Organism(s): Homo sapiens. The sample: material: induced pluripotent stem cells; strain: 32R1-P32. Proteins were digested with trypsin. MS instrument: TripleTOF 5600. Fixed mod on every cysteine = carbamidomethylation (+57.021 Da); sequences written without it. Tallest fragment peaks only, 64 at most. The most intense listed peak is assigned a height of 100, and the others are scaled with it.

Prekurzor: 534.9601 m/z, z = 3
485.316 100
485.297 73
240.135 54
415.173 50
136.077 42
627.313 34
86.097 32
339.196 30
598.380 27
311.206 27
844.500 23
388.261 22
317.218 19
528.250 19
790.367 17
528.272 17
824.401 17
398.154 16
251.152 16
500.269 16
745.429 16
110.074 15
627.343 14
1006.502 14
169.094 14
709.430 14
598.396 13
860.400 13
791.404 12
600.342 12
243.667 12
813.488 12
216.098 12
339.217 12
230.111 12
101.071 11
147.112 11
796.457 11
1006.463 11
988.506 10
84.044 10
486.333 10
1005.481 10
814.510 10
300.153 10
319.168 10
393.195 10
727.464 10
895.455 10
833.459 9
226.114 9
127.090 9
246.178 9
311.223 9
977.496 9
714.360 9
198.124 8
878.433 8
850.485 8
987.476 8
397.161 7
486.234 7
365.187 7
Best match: YNHLVYSQIPAAVK
Confidence in the match: 0.99
Chemical formula: C75H115N19O20; Theoretical neutral mass: 1601.8566 Da; Explained intensity: 51%; Bonds covered: 10 of 13; Source protein: E3 ubiquitin-protein ligase UBR5 (UBR5, O95071); Residues: 1805-1818
Peak annotations: 485.316 y5+, 240.135 int(PAA), 415.173 b3+, 136.077 Y immonium, 627.313 b5+, 86.097 L/I immonium, 388.261 y4+, 317.218 y3+, 528.250 b4+, 398.154 b3-NH3+, 251.152 int(HL), 110.074 H immonium, 709.430 y7-NH3+, 598.396 y6+, 860.400 b7-NH3+, 813.488 y8+, 216.098 int(SQ), 101.071 Q immonium, 147.112 y1+, 796.457 y8-NH3+, 84.044 Q-NH3 immonium, 1005.481 b8+, 246.178 y2+, 987.476 b8-H2O+, 397.161 b3-H2O+